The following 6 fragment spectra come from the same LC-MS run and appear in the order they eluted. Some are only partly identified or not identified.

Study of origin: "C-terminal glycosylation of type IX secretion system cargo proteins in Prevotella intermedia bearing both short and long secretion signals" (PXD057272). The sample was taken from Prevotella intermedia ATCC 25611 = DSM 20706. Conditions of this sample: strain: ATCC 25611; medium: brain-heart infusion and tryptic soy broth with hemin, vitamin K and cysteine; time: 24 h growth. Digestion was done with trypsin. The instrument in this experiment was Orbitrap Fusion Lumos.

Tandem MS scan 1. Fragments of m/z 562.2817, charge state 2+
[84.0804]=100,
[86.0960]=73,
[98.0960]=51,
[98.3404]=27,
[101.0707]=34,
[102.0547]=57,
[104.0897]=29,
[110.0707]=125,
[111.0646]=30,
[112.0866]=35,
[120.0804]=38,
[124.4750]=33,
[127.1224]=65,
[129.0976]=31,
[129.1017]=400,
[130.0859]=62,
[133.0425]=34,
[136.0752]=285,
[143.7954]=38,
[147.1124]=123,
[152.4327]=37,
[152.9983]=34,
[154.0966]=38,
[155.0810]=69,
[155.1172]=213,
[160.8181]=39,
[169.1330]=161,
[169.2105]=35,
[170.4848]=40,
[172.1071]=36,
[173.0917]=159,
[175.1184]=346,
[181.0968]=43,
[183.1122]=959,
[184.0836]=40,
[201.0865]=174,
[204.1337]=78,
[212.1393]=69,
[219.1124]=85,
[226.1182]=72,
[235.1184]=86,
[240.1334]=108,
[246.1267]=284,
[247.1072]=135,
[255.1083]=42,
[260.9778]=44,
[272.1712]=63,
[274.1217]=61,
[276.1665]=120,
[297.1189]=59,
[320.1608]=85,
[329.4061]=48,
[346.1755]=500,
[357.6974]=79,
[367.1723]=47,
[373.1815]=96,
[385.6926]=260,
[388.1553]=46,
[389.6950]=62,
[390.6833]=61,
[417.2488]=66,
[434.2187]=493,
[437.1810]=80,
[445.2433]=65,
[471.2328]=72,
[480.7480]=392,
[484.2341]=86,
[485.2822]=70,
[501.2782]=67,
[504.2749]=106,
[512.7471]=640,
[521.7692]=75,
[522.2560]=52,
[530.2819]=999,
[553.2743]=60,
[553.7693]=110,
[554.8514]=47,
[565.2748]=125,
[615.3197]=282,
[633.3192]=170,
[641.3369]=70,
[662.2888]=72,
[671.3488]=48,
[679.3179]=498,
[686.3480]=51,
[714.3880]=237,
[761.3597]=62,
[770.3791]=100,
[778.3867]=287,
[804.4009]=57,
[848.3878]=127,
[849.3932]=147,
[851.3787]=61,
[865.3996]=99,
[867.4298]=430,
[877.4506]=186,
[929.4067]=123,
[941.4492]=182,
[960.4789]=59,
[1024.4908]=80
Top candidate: unassigned

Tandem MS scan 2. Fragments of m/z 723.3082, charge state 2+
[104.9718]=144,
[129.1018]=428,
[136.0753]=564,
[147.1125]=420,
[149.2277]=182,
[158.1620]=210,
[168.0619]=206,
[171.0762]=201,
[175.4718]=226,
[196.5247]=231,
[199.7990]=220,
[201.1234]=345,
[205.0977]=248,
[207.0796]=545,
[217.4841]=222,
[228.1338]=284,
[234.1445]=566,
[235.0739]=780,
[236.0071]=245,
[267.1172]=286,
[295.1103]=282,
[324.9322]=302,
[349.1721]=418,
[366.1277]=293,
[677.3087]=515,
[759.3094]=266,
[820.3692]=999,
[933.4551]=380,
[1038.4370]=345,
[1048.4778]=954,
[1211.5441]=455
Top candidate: M[+15.9949]SYDIE[+14.0157]NDVDSK (prob. 90%)
Elemental formula: C59H92N14O26S
Ion assignments: 129.10 y1-H2O; 136.08 imm. Y; 147.11 y1; 171.08 b2-CH4SO; 207.08 a2; 234.14 y2; 235.07 b2; 349.17 y3; 366.13 int. SYD; 677.31 y6; 820.37 y7; 933.46 y8; 1048.48 y9; 1211.54 y10

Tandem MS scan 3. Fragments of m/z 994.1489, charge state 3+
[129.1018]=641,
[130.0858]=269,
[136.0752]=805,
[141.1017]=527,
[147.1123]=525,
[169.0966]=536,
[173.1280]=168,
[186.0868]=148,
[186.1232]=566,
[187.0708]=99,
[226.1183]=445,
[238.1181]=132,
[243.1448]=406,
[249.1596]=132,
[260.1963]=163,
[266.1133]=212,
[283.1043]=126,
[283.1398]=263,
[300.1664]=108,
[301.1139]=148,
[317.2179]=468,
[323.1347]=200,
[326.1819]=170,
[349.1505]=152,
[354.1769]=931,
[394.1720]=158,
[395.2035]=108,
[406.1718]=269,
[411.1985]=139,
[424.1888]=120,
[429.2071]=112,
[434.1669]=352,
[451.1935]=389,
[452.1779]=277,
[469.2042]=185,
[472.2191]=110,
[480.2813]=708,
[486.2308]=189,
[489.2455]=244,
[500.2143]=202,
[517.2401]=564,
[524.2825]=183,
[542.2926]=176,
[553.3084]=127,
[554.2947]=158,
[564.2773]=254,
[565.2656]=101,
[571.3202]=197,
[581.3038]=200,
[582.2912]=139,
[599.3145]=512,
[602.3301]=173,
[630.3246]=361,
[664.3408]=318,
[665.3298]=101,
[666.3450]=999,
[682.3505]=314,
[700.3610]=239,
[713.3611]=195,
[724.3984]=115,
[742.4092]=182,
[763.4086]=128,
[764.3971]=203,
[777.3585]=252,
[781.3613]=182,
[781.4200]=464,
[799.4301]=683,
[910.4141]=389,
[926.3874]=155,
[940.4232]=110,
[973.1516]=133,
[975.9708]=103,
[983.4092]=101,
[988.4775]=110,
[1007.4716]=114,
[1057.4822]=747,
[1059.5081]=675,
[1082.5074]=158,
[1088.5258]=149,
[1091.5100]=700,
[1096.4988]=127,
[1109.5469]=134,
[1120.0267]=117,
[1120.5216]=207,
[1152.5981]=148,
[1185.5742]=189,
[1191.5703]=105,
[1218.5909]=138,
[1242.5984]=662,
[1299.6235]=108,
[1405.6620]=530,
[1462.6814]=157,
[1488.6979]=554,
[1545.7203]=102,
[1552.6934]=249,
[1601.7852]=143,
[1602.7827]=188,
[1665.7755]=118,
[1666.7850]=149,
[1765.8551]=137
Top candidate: EGNK[+57.0215]ITVPAGQYIM[+15.9949]YGKFEDGEYGIK (prob. 70%) / something else (prob. 30%)
Ion assignments: 129.10 y1-H2O; 130.09 y1-NH3; 136.08 imm. Y; 141.10 int. PA-CO; 147.11 y1; 169.10 int. PA; 186.09 int. GQ; 186.12 int. GK; 187.07 b2; 226.12 int. PAG; 260.20 y2; 283.10 b3-H2O; 300.17 int. NK[+57.0215]; 301.11 b3; 317.22 y3; 349.15 int. GQY; 354.18 int. PAGQ; 424.19 int. YIM[+15.9949]; 469.20 b4-NH3; 480.28 y4; 486.23 b4; 517.24 int. PAGQY; 571.32 a5; 581.30 b5-H2O; 582.29 b5-NH3; 599.31 b5; 630.32 int. PAGQYI; 666.35 y6; 682.35 b6-H2O; 700.36 b6; 781.42 b7-H2O; 799.43 b7; 910.41 y8; 988.48 parent-NH3+++; 1007.47 y17++; 1057.48 y9; 1059.51 y19-CH4SO++; 1082.51 y19-H2O++; 1091.51 y19++; 1152.60 b11; 1185.57 y10; 1191.57 y21++; 1242.60 y11; 1405.66 y12; 1488.70 y13-CH4SO; 1552.69 y13; 1601.79 y14-CH4SO; 1602.78 y14-CH4SO isotope; 1665.78 y14; 1666.79 y14 isotope

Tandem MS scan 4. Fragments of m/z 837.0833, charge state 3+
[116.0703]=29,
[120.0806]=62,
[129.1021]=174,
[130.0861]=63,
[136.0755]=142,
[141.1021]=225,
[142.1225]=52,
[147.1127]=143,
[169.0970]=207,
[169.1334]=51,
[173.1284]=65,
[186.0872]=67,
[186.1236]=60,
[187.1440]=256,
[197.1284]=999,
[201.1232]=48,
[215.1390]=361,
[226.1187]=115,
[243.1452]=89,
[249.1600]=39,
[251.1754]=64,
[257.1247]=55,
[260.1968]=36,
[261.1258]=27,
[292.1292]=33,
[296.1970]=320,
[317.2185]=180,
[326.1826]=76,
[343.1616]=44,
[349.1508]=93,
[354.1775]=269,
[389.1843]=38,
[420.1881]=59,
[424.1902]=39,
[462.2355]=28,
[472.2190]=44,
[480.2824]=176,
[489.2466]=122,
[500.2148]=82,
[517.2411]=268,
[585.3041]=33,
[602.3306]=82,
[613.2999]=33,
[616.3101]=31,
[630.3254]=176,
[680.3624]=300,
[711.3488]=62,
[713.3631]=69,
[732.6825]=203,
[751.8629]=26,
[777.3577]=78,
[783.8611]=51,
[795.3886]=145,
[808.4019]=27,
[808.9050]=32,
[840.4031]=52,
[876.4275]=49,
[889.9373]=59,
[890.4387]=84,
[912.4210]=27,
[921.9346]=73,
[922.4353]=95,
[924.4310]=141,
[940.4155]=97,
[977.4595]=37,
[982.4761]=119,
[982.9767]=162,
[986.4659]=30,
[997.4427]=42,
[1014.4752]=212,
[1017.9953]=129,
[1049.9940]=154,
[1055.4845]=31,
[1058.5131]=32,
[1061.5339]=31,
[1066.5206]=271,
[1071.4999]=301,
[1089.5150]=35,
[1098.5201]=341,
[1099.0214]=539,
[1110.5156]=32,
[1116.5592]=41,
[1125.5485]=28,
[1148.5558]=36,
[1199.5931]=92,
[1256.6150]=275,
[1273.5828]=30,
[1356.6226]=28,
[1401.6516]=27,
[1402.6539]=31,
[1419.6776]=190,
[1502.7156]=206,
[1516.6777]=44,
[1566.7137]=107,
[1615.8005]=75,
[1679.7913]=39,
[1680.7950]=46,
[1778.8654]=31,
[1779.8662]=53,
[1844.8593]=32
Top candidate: not identified

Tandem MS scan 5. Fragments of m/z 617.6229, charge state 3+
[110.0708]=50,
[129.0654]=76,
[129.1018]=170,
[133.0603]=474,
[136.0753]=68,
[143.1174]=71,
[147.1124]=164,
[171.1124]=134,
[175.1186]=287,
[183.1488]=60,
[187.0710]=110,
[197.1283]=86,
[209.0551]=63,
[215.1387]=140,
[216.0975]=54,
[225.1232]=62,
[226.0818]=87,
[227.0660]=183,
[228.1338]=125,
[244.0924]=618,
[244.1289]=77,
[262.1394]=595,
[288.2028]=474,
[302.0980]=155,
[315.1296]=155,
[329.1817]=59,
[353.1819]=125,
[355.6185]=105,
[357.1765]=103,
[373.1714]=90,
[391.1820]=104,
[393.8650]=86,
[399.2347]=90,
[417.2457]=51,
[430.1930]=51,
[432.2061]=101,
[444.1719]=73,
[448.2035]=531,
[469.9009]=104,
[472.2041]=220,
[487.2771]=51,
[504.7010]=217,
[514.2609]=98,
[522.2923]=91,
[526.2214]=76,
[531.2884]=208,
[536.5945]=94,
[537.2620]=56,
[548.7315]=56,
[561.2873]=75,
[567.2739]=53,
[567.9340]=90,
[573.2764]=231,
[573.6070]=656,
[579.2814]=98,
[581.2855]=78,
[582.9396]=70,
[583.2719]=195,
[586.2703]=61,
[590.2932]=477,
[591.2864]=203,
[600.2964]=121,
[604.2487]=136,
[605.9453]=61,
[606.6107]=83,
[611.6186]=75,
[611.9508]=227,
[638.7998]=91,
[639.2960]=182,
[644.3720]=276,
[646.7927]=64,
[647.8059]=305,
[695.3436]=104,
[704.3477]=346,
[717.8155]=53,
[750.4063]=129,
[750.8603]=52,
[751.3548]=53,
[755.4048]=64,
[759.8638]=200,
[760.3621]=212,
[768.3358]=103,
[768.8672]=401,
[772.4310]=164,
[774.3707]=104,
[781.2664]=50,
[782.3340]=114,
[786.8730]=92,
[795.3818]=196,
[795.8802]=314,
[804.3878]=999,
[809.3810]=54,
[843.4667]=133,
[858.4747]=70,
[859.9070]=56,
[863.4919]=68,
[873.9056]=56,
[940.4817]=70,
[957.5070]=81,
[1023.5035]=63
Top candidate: DQAEIDALNAQINELR with a calcium ion in place of two protons (+37.947 Da) (unlocalised) (prob. 90%)
Ion assignments: 175.12 y1; 216.10 a2; 226.08 b2-H2O; 227.07 b2-NH3; 228.13 int. LN; 244.09 b2; 288.20 y2; 315.13 b3; 357.18 int. INE; 399.23 y3-H2O; 417.25 y3; 444.17 b4; 514.26 y4-NH3; 531.29 y4; 536.59 y14+++; 579.28 y15+++; 611.62 parent-H2O+++; 611.95 parent-NH3+++; 638.80 y11-H2O++; 639.30 y11-NH3++; 644.37 y5; 647.81 y11++; 695.34 y12-H2O++; 704.35 y12++; 755.40 y6-NH3; 759.86 y13-H2O++; 760.36 y13-NH3++; 768.87 y13++; 772.43 y6; 781.27 b7; 795.38 y14-H2O++; 795.88 y14-NH3++; 804.39 y14++; 843.47 y7; 859.91 y15-NH3++; 940.48 y8-NH3; 957.51 y8

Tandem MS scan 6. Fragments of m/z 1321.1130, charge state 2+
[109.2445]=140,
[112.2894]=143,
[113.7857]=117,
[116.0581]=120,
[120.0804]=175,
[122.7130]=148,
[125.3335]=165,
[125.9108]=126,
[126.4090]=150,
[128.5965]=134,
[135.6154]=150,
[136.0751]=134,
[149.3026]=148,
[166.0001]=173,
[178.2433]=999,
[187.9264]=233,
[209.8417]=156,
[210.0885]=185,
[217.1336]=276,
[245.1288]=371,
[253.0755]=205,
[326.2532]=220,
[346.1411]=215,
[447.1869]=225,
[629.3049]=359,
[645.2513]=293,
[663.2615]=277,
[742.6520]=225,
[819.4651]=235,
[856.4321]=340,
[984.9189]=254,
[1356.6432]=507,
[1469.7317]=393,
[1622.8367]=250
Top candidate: [+26.0157]-FASDESFSQFIEEELQVYQYR (prob. 40%) / something else (prob. 60%)
Ion assignments: 120.08 imm. F; 136.08 imm. Y; 217.13 a2; 245.13 b2; 447.19 b4; 629.30 y4; 645.25 b6-H2O; 663.26 b6; 856.43 y6; 1356.64 y10; 1469.73 y11